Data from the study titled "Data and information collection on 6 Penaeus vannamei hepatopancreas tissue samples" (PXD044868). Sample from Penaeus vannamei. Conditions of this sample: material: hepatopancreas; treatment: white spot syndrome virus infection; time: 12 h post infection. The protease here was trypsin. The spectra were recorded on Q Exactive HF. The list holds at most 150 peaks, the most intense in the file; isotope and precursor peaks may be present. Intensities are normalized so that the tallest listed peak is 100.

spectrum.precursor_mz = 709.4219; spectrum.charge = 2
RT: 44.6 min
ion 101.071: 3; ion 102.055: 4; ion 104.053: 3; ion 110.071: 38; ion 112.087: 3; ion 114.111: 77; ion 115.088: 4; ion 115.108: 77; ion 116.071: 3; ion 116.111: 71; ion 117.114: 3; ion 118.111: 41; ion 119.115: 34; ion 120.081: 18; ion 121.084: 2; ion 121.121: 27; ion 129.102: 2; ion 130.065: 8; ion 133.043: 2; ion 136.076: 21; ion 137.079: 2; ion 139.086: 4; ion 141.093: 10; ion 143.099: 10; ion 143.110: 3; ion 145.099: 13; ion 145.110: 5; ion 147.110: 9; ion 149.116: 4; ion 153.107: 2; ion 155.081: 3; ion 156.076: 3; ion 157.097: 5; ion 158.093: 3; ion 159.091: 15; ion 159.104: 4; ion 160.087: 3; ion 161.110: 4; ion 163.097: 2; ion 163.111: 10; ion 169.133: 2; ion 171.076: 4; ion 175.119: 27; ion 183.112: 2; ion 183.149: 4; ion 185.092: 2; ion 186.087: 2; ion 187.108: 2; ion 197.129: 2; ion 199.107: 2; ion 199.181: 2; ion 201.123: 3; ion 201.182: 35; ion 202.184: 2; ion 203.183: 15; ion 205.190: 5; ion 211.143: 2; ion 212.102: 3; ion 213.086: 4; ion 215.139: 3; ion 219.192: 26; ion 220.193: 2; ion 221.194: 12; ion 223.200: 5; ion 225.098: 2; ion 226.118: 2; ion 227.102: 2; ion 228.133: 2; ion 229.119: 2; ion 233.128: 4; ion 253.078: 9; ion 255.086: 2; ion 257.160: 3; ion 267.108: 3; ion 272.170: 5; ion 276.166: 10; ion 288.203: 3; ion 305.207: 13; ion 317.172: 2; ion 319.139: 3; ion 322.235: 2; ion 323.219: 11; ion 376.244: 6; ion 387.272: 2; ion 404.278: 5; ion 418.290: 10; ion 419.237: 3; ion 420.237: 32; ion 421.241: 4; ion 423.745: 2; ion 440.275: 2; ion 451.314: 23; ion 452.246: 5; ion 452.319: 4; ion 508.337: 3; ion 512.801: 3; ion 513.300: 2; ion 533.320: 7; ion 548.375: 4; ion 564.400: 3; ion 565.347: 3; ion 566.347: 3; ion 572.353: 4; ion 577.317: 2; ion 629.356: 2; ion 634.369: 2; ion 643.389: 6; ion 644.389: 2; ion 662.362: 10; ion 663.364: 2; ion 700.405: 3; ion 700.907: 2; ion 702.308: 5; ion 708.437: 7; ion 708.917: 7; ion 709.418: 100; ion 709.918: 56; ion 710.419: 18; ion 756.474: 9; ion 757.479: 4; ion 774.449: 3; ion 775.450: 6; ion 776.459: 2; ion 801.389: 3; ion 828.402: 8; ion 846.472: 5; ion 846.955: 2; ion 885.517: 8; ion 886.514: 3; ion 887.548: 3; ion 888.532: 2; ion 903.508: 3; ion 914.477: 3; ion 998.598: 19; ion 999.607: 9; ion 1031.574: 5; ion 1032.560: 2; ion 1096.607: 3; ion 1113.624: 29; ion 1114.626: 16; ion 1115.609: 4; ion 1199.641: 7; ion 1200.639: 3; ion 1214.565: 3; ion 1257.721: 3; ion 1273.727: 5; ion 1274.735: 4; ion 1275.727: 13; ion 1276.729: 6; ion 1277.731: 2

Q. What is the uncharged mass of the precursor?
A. M = (m/z − 1.00728) × 2 = 1416.829 Da.

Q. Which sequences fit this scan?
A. (+304.21)-DLELAGQLVR
Match probability: 99%

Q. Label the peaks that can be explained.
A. 709.42 [p²⁺] | 115.11 [reporter] | 114.11 [reporter] | 116.11 [reporter] | 709.92 [p²⁺ M+1] | 118.11 [reporter] | 119.12 [reporter] | 420.24 [b1] | 121.12 [reporter] | 175.12 [y1] | 998.60 [y9] | 710.42 [p²⁺ M+2] | 662.36 [b3] | 756.47 [y7] | 999.61 [y9 M+1] | 885.52 [y8] | 533.32 [b2] | 775.45 [b4] | 643.39 [y6] | 1031.57 [b7] | 102.06 [imm E] | 757.48 [y7 M+1] | 572.35 [y5] | 421.24 [b1 M+1] | 101.07 [imm Q] | 158.09 [y1-NH3] | 257.16 [y2-NH3] | 903.51 [b6] | 700.41 [p-H2O²⁺] | 886.51 [y8 M+1] | 117.11 [reporter] | 112.09 [imm R-NH3] | 634.37 [a3] | 776.46 [b4 M+1] | 387.27 [y3] | 663.36 [b3 M+1] | 700.91 [p-H2O²⁺ M+1] | 644.39 [y6 M+1]

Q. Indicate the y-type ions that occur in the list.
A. y1, y3, y5, y6, y7, y8 and y9.

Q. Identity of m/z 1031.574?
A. The ion observed at m/z 1031.574 is b7. It represents the first 7 residues (DLELAGQ), charge 1+.

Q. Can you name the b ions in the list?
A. b1, b2, b3, b4, b6 and b7.